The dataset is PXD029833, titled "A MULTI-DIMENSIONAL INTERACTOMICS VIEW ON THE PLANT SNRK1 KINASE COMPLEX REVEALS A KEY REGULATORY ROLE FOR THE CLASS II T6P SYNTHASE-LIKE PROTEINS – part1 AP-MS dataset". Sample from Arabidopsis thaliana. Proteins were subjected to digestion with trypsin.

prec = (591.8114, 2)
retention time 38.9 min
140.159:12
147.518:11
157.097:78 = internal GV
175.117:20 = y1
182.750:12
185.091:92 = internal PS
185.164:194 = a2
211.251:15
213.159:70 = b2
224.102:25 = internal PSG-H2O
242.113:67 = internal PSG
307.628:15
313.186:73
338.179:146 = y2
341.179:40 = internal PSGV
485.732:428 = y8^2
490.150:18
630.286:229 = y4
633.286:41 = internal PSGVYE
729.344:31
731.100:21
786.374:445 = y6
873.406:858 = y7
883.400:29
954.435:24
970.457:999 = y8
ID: VLPSGVYEYR (prob. 99%)
Modifications: none
Formula: C55H83N13O16
Monoisotopic mass: 1181.6081 Da
Explained intensity: 93%
Precursor neutral mass: 1181.608 Da
Residues whose order the peaks leave open: V1-L2, G5-V6, Y7-E8